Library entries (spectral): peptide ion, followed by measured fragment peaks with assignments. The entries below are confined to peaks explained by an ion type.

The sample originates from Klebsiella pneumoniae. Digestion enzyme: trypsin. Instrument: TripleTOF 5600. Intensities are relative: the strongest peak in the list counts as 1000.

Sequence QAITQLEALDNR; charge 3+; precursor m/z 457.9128
{101.072, 107} = a1
{102.056, 437} = imm. E
{112.087, 64} = imm. R-NH3
{158.093, 145} = y1-NH3
{175.119, 428} = y1
{182.093, 141} = b2-H2O
{197.130, 113} = IT-H2O internal
{200.104, 149} = b2
{215.140, 70} = IT internal
{225.124, 39} = LE-H2O internal
{230.114, 128} = TQ internal
{243.133, 66} = LE internal
{272.136, 175} = y2-NH3
{289.162, 1000} = y2
{296.160, 69} = b3-NH3
{313.187, 207} = b3
{343.199, 48} = ITQ internal
{396.224, 139} = b4-H2O
{397.212, 61} = b4-NH3
{404.189, 253} = y3
{414.236, 41} = b4
{517.271, 195} = y4
{524.283, 131} = b5-H2O
{525.270, 65} = b5-NH3
{542.296, 48} = b5
{588.311, 484} = y5
{699.344, 120} = y6-H2O
{717.355, 188} = y6
How sure: confident

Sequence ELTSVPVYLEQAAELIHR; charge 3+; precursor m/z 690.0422
{143.082, 53} = AA internal
{169.134, 586} = VP-CO internal
{175.119, 355} = y1
{197.128, 1000} = VP internal
{215.140, 765} = a2
{225.123, 241} = b2-H2O
{243.134, 230} = b2
{249.160, 57} = YL-CO internal
{277.155, 74} = YL internal
{312.178, 103} = y2
{326.171, 224} = b3-H2O
{360.191, 468} = PVY internal
{413.202, 85} = b4-H2O
{425.259, 84} = y3
{460.750, 72} = y8-NH3^2
{538.344, 220} = y4
{602.319, 98} = PVYLE internal
{667.384, 121} = y5
{738.432, 461} = y6
{809.464, 506} = y7
{937.521, 520} = y8
{1066.562, 469} = y9
{1179.657, 314} = y10
{1342.711, 330} = y11
How sure: confident